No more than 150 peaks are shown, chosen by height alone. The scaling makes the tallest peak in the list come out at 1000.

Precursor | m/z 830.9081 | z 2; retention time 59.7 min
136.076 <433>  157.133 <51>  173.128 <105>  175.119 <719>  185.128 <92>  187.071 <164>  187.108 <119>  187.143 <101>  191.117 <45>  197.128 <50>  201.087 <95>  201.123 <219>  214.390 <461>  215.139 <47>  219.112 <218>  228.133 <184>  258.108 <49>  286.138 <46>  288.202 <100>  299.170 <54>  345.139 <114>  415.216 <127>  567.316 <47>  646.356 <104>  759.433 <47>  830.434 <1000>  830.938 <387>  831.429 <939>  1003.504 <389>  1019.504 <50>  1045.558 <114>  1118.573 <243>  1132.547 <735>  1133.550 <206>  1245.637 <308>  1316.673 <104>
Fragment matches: 157.133 (internal AI-CO); 175.119 (y_1); 185.128 (internal AI); 187.071 (internal GE); 187.143 (internal LT-CO); 197.128 (internal LT-H2O); 201.087 (internal EA); 215.139 (internal LT); 258.108 (internal GEA); 288.202 (y_2); 345.139 (b_4); 415.216 (internal ELTA); 646.356 (y_6); 759.433 (y_7); 1003.504 (y_9); 1132.547 (y_10); 1133.550 (y_10 iso1); 1245.637 (y_11); 1316.673 (y_12)
ID: ASGEAIEDELTAGEIR, 0.99
Precursor error: +3.9 ppm
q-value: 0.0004
Residues the ladder does not order: A1-E4, D8-E9, T11-E14

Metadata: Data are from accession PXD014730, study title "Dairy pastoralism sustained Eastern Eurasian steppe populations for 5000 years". The sample: organism: Homo sapiens (ancient); material: dental calculus; extract: demineralized, SP3 protein extraction. The digest was prepared with trypsin. The instrument was Q Exactive.